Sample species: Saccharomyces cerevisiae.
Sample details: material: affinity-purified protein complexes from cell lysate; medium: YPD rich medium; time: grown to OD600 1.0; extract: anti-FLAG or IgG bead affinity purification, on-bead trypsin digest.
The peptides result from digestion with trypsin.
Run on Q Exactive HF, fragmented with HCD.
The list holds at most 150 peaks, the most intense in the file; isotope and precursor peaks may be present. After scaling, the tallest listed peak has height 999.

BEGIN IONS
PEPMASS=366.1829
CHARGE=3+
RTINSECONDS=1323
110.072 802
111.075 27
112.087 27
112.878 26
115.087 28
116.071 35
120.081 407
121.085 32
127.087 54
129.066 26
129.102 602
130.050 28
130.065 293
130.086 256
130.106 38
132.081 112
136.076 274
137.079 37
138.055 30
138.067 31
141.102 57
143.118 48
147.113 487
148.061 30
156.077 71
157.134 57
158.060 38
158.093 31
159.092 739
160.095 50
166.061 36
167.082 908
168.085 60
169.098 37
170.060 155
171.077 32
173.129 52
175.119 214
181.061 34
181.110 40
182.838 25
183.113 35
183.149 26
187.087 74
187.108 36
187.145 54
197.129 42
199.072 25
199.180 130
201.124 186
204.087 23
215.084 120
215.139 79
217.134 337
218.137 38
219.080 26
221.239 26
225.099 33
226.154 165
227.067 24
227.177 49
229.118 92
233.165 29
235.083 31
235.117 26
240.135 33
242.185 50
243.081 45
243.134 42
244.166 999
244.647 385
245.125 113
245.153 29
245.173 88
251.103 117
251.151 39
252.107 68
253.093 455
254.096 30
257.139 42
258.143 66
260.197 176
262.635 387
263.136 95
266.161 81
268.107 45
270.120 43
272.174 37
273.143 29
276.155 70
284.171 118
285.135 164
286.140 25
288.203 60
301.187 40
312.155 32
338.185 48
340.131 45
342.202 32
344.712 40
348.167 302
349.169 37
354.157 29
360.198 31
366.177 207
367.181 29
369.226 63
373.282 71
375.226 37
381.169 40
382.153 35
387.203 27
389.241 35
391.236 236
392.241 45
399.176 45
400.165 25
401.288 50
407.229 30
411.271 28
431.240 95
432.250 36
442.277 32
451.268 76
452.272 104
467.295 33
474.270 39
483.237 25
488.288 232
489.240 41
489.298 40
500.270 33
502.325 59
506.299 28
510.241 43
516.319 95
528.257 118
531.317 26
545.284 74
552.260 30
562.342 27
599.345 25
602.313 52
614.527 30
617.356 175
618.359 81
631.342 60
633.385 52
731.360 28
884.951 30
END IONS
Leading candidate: HDIWNFHK
Probability: 98%
Runners-up: none
Mods: none | Precursor mass error: +1.7 ppm | Matched intensity: 32% | Backbone bonds with an ion: 6 of 7 | From protein: Nicotinamidase (PNC1, P53184) | Residues: 135-142 | Measured neutral mass: 1095.527 Da
Peak annotations: 110.072 is imm H; 111.075 is imm H isotope; 120.081 is imm F; 121.085 is imm F isotope; 129.102 is y1-H2O; 130.086 is y1-NH3; 147.113 is y1; 159.092 is imm W; 160.095 is imm W isotope; 225.099 is a2; 235.083 is b2-H2O; 253.093 is b2; 254.096 is b2 isotope; 266.161 is y2-H2O; 273.143 is y4^2; 284.171 is y2; 338.185 is a3; 348.167 is b3-H2O; 349.169 is b3-H2O isotope; 399.176 is int(NFH); 431.240 is y3; 528.257 is y4-NH3; 545.284 is y4; 552.260 is b4; 731.360 is y5